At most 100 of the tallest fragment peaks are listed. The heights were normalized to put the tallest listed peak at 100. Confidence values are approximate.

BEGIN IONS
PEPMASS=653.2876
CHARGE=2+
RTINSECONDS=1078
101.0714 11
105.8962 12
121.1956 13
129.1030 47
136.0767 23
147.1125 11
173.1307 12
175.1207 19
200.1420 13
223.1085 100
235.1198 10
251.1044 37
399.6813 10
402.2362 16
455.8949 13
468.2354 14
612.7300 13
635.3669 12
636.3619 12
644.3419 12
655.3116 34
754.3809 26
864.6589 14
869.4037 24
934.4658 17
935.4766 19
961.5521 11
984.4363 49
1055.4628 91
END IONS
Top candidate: SYADDVTYESR 0.99
Molecular formula: C55H80N14O23 | Calculated mass: 1304.5521 Da | Precursor mass error: +6.6 ppm | Matched intensity: 45% | Bonds covered: 6 of 10 | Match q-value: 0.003 | From protein: Uncharacterized protein YPO0396 (SAMN02745219_02383, A0A1M6INZ1) | Residues whose order the peaks leave open: S1-Y2, T7-S10
Assignments: 136.0767 = imm(Y); 175.1207 = y1+; 223.1085 = a2+; 251.1044 = b2+; 655.3116 = y5+; 754.3809 = y6+; 869.4037 = y7+; 984.4363 = y8+

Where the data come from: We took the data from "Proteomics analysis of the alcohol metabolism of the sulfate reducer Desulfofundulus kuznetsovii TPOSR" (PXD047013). Biological source: Desulfofundulus sp. TPOSR. Sample conditions: strain: TPOSR (DSM 110707); genome: GCF_011393055.1; material: cells; time: mid-exponential phase. Protease: trypsin. Instrument and fragmentation method: Orbitrap Exploris 480, HCD.